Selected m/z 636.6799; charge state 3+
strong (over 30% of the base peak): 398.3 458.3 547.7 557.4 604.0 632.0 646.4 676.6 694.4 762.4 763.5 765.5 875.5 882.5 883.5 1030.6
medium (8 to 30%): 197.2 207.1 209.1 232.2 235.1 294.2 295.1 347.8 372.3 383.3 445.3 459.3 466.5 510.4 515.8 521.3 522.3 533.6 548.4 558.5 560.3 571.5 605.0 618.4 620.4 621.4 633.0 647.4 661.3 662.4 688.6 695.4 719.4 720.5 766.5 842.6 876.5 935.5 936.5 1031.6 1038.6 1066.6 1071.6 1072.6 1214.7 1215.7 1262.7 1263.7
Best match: VPAHQIPVMGIAHVPEGR (99%)
PTMs: none
Molecular formula: C85H138N26O22S
Error: -1.1 ppm
Explained intensity: 55%
Cleavages seen: 14 of 17
Precursor neutral mass: 1907.018 Da
Order not fixed by the main ion series: H4-Q5, P15-E16, G17-R18
Peak annotations:
  232.2 y2
  458.3 y4
  557.4 y5
  694.4 y6
  347.8 y6(2+)
  765.5 y7
  935.5 y9
  1066.6 y10
  1262.7 y12
  632.0 y12(2+)
  688.6 y13(2+)
  547.7 y15(3+)
  571.5 y16(3+)
  604.0 y17(3+)
  197.2 b2
  646.4 b6
  372.3 b7(2+)
  842.6 b8
  1030.6 b10
  515.8 b10(2+)
  1214.7 b12
  676.6 b13(2+)
  618.4 a6
  383.3 y7(2+) or y11-H2O(3+)
  459.3 y4 iso1
  647.4 b6 iso1
  695.4 y6 iso1
  766.5 y7 iso1
  1031.6 b10 iso1
  1215.7 b12 iso1
  1263.7 y12 iso1

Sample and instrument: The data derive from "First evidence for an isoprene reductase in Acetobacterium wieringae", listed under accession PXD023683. An anaerobic enrichment culture dominated by Acetobacterium wieringae (with a minor Comamonas sp.) was grown on H2/bicarbonate with or without isoprene to find proteins involved in isoprene reduction to methylbutene. Label-free comparative metaproteomics of replicate cultures from both conditions was combined with metagenome-assembled genomes. Experimental condition: organism: enrichment culture (Acetobacterium wieringae and Comamonas sp.); material: cells; medium: H2/bicarbonate minimal medium; treatment: isoprene; time: 10 days. The proteins had been digested by trypsin. MS/MS on Orbitrap Fusion Lumos, fragmentation by HCD. Fragment m/z values are accurate only to about 0.5.